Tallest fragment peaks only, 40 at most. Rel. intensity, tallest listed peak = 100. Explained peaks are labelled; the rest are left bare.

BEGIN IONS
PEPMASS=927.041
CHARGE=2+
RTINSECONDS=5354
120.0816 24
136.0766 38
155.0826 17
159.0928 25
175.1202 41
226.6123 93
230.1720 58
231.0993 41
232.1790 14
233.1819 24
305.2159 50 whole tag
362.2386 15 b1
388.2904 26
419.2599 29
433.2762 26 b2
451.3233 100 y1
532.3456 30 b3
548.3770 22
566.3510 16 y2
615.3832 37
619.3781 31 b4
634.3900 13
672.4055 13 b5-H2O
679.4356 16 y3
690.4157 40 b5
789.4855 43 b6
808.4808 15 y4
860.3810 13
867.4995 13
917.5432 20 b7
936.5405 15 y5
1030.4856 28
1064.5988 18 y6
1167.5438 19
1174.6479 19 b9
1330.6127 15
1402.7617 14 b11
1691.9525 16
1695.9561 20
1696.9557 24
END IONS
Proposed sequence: (tmtpro)-GAVSAVQQELDK(tmtpro) - confident, 99%
Modified residues: a TMTpro tag on the N-terminus and a TMTpro tag on K12
Chemical formula: C68[13C]14H139N17[15N]4O26
Explained intensity: 43%
Cleavages seen: 11 of 11
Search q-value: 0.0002
Species: Mus musculus
Measured neutral mass: 1852.067 Da
Order not fixed by the main ion series: none

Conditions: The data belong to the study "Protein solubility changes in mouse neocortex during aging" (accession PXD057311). The sample is from Mus musculus. Conditions of this sample: run type: fraction series; material: neocortex; fraction: basic pH fraction 64. Digested with trypsin. Instrument = Orbitrap Exploris 480; fragmentation = HCD.